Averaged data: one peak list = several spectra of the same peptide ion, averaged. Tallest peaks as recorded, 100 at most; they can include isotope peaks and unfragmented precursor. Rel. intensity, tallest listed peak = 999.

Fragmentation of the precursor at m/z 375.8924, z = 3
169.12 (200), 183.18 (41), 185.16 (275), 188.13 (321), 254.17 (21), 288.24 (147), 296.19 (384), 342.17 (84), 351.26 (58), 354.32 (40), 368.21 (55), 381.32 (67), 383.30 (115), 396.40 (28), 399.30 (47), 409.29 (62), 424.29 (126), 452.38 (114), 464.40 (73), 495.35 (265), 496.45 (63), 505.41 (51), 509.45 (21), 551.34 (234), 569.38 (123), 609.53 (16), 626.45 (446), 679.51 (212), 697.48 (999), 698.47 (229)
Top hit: TITLALATGHK
Chance of being right: 60%
Other contenders: another sequence or form (40%)
Peak labels:
m/z 288.24: a3
m/z 424.29: y4-H2O
m/z 495.35: y5-H2O
m/z 496.45: y5-H2O iso1
m/z 626.45: y6
m/z 697.48: y7
m/z 698.47: y7 iso1

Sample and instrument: Organism: Zea mays. Fragmented using HCD. MS2 resolution: low (0.5 m/z tolerance).